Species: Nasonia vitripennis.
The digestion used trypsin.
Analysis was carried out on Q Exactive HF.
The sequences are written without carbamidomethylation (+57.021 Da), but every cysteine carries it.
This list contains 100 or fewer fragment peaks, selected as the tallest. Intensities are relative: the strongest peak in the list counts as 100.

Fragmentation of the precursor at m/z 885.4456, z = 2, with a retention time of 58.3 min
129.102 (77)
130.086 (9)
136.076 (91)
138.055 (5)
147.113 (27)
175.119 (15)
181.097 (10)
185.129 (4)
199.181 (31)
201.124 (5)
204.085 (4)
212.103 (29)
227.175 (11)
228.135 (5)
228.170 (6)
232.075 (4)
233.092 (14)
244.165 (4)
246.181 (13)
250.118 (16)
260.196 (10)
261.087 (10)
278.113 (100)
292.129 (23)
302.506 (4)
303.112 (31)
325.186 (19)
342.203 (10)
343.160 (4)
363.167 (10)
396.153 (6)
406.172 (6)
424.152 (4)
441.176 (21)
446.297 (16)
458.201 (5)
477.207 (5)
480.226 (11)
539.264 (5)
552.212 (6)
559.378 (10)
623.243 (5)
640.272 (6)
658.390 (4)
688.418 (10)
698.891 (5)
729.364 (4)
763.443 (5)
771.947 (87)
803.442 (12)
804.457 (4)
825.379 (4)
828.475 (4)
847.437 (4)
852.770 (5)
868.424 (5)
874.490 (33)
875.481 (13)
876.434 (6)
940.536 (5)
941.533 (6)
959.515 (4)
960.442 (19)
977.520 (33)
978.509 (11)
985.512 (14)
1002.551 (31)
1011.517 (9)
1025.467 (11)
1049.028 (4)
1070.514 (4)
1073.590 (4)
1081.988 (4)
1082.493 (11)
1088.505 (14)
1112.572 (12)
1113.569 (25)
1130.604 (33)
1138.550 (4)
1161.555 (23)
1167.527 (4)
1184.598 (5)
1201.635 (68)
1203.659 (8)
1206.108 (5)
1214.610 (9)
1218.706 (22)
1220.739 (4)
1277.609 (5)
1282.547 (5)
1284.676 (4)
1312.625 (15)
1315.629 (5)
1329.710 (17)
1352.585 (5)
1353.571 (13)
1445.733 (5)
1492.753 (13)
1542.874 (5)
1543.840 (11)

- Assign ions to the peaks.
  129.102 = y1-18, 130.086 = y1-17, 136.076 = imm(Y), 147.113 = y1, 201.124 = internal LS, 228.170 = y2-18, 246.181 = y2, 250.118 = a2, 261.087 = b2-17, 278.113 = b2, 292.129 = internal YQ, 363.167 = internal YQA, 406.172 = internal NYQ, 424.152 = b3-17, 441.176 = b3, 446.297 = y4, 477.207 = internal NYQA, 552.212 = b4-17, 559.378 = y5, 623.243 = b5-17, 640.272 = b5, 688.418 = y6, 803.442 = y7, 874.490 = y8, 876.434 = parent-18^2, 985.512 = y9-17, 1002.551 = y9, 1113.569 = y10-17, 1130.604 = y10, 1184.598 = y11-17, 1201.635 = y11, 1329.710 = y12, 1492.753 = y13

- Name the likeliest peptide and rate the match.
  #1 YNYQAQQADELSLVK (good)
Probable co-eluting peptide: LIDLNLQAEQNQSQR, 2+, precursor 885.46. Ions: 175.119 = y1, 227.175 = b2, 342.203 = b3, 960.442 = y8, 1088.505 = y9, 1315.629 = y11